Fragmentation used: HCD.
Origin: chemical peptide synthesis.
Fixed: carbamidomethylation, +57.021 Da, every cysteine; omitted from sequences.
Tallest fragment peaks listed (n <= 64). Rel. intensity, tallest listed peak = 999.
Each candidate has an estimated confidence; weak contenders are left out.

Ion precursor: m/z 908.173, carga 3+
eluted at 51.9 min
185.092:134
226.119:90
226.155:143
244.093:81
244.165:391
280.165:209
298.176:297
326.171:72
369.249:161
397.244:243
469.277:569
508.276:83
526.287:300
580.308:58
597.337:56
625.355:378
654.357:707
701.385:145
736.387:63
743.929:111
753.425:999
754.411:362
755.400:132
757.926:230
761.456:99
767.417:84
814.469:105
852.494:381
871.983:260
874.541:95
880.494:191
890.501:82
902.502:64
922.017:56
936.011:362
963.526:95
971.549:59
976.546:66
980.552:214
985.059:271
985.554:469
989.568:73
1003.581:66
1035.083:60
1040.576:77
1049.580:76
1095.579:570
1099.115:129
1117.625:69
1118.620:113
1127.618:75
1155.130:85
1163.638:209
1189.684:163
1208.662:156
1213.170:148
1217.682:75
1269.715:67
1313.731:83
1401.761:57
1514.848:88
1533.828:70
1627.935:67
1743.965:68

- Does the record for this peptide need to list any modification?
  No, none.

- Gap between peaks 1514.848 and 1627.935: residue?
  With a residue mass of 113.084, leucine or isoleucine (L/I) matches the gap of 113.087.

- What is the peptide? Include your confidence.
  PSLVEVEPKPLPDIIDQVVGQPQPK, probability 0.99

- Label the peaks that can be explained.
  244.17 is y2 +PK | 469.28 is y4 +PQ | 597.34 is y5 +Q | 654.36 is y6 +G | 753.43 is y7 +V | 852.49 is y8 +V | 980.55 is y9 +Q | 1095.58 is y10 +D | 1208.66 is y11 +I | 1533.83 is y14 +PDI | 767.42 is y14^2 | 1743.97 is y16 +PL | 985.06 is y18^2 +PK | 1049.58 is y19^2 +E | 1099.12 is y20^2 +V | 1163.64 is y21^2 +E | 1213.17 is y22^2 +V | 1269.72 is y23^2 +L | 185.09 is b2 +PS | 298.18 is b3 +L | 397.24 is b4 +V | 526.29 is b5 +E | 625.36 is b6 +V | 1189.68 is b11 | 1401.76 is b13 +PD | 701.39 is b13^2 | 1514.85 is b14 +I | 757.93 is b14^2 | 1627.94 is b15 +I | 814.47 is b15^2 | 871.98 is b16^2 +D | 936.01 is b17^2 +Q | 985.55 is b18^2 +V | 1035.08 is b19^2 +V | 1127.62 is b21^2 +GQ | 226.16 is y2-18 | 580.31 is y5-17 | 963.53 is y9-17 | 1040.58 is y19-18^2 | 1155.13 is y21-17^2 | 280.17 is b3-18 | 508.28 is b5-18 | 736.39 is b7-18 | 976.55 is b18-18^2 | 1118.62 is b21-18^2 | 369.25 is a4 | 902.50 is prec-17^3 | 226.12 is internal QP | 244.09 is internal DQ | 326.17 is internal VEP

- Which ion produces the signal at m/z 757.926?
  The signal at m/z 757.926 corresponds to b14^2, namely the first 14 residues (PSLVEVEPKPLPDI), charge 2+.

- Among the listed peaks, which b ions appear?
  b2, b3, b4, b5, b6, b11, b13, b14, b15, b16, b17, b18, b19 and b21.